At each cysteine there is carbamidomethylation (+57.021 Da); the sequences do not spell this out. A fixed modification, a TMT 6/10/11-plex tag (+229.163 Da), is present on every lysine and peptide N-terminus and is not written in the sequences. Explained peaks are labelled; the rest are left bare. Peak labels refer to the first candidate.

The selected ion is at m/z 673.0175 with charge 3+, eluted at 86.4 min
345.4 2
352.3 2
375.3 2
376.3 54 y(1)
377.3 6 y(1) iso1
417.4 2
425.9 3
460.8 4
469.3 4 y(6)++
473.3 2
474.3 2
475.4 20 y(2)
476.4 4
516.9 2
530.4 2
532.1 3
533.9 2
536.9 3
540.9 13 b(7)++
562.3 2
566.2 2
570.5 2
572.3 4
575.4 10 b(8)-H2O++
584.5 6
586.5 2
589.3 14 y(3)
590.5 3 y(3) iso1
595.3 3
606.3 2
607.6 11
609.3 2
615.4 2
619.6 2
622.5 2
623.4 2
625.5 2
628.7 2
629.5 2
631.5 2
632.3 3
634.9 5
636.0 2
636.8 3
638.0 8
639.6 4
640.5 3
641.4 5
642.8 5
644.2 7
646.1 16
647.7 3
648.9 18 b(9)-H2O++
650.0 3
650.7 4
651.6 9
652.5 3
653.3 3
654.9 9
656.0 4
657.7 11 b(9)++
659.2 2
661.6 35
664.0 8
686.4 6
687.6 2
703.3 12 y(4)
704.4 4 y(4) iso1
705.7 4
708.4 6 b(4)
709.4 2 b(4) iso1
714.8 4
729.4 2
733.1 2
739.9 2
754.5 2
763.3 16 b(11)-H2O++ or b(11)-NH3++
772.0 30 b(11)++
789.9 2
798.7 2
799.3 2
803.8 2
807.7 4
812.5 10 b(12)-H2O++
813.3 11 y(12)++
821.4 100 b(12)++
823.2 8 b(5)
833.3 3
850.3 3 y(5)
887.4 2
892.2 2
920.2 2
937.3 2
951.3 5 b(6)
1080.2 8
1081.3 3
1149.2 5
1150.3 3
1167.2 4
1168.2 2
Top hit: YDVTDQESFNNVK (0.99)
Theoretical neutral mass: 2016.0206 Da
Explained intensity: 55%
Bonds covered: 10 of 12
Source protein: Ras-related protein Rab-1A (RAB1A, P62820)
Location: 91-103
Taxon: Homo sapiens
Measured neutral mass: 2016.031 Da

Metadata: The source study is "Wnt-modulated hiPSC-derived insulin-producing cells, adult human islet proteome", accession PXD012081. The sample was obtained from Homo sapiens. Recorded for this sample: run type: fraction series; material: hiPSC-derived pancreatic endocrine cells and adult pancreatic islets (mixed in TMT pool); extract: basic pH reversed-phase peptide fraction. The digest was prepared with trypsin. Mass spectrometer Orbitrap Fusion, fragmentation CID. Fragment masses are of low resolution, good to about 0.5 m/z.